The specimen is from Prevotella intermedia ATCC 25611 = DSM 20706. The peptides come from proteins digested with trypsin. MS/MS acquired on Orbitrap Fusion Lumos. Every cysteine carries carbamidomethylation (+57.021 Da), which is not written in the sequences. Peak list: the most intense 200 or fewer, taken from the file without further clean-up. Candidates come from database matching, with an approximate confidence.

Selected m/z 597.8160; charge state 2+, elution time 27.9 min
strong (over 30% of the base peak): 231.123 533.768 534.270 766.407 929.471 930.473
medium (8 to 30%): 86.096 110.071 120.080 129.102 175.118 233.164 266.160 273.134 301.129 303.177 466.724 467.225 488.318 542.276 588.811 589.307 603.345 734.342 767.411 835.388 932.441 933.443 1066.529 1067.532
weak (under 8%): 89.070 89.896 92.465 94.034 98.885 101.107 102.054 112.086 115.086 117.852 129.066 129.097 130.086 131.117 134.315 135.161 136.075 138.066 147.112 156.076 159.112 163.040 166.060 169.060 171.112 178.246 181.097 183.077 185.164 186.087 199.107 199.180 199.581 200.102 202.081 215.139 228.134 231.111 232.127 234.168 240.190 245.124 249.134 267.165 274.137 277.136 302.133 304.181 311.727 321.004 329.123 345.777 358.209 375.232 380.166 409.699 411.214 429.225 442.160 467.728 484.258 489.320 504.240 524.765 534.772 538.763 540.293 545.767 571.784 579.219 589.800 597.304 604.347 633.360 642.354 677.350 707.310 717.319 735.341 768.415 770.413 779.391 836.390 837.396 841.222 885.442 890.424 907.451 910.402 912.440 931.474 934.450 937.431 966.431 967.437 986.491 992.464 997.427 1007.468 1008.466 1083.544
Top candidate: KHYYDLLSR
Assignment confidence: 99%
Modified residues: none
Elemental formula: C55H83N15O15
Monoisotopic mass: 1193.6193 Da
Explained intensity: 58%
Bonds covered: 7 of 8
Precursor neutral mass: 1193.617 Da
Labelled peaks: 175.12 [y1], 375.23 [y3], 488.32 [y4], 603.35 [y5], 766.41 [y6], 929.47 [y7], 1066.53 [y8], 533.77 [y8(2+)], 266.16 [b2], 429.23 [b3], 707.31 [b5], 245.12 [y2-NH3], 358.21 [y3-NH3], 912.44 [y7-NH3], 524.77 [y8-H2O(2+)], 249.13 [b2-NH3], 411.21 [b3-H2O], 101.11 [a1], 588.81 [prec-H2O(2+)], 589.31 [prec-NH3(2+)], 273.13 [int(HY-CO)], 301.13 [int(HY)], 442.16 [int(YYD)], 579.22 [int(HYYD)], 86.10 [immonium L/I], 110.07 [immonium H], 112.09 [immonium R-NH3], 136.08 [immonium Y], 267.17 [b2 isotope], 274.14 [int(HY-CO) isotope], 302.13 [int(HY) isotope], 489.32 [y4 isotope], 534.27 [y8(2+) isotope], 534.77 [y8(2+) 2nd isotope], 604.35 [y5 isotope], 767.41 [y6 isotope], 768.42 [y6 2nd isotope], 930.47 [y7 isotope], 931.47 [y7 2nd isotope], 1067.53 [y8 isotope]
Probably mixed in: LFPTNTTDQR (2+, m/z 596.80): 303.18 [y2], 734.34 [y6], 835.39 [y7], 890.42 [b8], 932.44 [y8]